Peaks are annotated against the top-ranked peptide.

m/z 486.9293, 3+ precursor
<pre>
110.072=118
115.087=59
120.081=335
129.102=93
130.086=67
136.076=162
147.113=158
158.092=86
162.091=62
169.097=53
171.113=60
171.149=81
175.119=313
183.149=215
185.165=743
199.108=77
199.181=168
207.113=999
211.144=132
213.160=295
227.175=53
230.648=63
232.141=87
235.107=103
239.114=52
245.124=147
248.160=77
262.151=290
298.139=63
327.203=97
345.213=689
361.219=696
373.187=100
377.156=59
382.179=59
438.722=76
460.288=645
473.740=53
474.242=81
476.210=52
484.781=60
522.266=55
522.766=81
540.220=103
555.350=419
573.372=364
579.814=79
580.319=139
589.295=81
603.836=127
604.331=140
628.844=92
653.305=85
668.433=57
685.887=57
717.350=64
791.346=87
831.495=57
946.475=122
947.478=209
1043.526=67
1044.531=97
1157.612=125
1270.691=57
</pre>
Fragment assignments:
  147.11 y1 +K
  248.16 y2 +T
  345.21 y3 +P
  555.35 y5 +PL
  668.43 y6 +I
  831.50 y7 +Y
  484.78 y8 2+ +H
  235.11 b2 +SF
  791.35 b6
  129.10 y1-H2O
  130.09 y1-NH3
  327.20 y3-H2O
  603.84 y10-H2O 2+
  604.33 y10-NH3 2+
  207.11 a2
  110.07 imm. H
  120.08 imm. F
  136.08 imm. Y
Top hit: SFQQHYIPLPTK [very high]
Calculated monoisotopic mass: 1457.7667 Da
Share of listed intensity explained: 36%
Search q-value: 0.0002
Protein match: Uncharacterized protein (A0A0F7SKD7)
Species: Phaffia rhodozyma
Neutral mass: 1457.766 Da
Residues whose order the peaks leave open: S1-F2, P8-L9

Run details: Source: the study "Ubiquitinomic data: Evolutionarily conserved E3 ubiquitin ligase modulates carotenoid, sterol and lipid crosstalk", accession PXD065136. Source species: Phaffia rhodozyma. Experimental condition: strain: CBS 6938; genotype: wild type; material: cells; time: 12 h culture; extract: K-ε-GG ubiquitin remnant peptide enrichment. The protein sample was treated with trypsin for digestion. Instrument = Q Exactive HF-X; fragmentation = HCD.